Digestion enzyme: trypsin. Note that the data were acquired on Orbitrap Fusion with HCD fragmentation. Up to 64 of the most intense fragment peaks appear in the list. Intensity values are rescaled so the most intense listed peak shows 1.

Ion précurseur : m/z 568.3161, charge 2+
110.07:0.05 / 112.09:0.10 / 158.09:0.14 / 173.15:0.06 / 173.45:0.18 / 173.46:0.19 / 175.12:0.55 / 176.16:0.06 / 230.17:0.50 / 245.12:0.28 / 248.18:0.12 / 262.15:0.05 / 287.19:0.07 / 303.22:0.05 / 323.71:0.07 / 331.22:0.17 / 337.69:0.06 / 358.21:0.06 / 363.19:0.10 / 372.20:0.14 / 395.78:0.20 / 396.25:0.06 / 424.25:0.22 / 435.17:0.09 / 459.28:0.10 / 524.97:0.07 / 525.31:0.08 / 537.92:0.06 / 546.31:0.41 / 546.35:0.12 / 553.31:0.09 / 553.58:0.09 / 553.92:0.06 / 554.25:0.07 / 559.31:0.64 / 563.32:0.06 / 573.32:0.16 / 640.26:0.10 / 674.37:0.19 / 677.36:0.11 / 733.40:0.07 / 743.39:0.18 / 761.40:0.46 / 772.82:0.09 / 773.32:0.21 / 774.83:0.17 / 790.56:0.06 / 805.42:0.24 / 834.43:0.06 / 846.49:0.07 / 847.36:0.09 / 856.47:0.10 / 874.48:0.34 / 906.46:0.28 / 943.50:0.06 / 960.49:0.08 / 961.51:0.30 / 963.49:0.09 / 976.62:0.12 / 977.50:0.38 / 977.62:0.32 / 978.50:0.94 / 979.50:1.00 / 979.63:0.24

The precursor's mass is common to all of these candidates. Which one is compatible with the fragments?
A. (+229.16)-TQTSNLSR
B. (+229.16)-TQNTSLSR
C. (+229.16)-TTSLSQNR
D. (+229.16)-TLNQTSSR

B

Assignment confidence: 99%
Fragment matches:
112.09	imm(R-NH3)
158.09	y1-NH3+
175.12	y1+
230.17	whole tag
245.12	y2-NH3+
262.15	y2+
303.22	a1+
331.22	b1+
358.21	y3-NH3+
459.28	b2+
559.31	prec-H2O++
563.32	y5+
573.32	b3+
674.37	b4+
677.36	y6+
733.40	a5+
743.39	b5-H2O+
761.40	b5+
805.42	y7+
846.49	a6+
856.47	b6-H2O+
874.48	b6+
943.50	b7-H2O+
961.51	b7+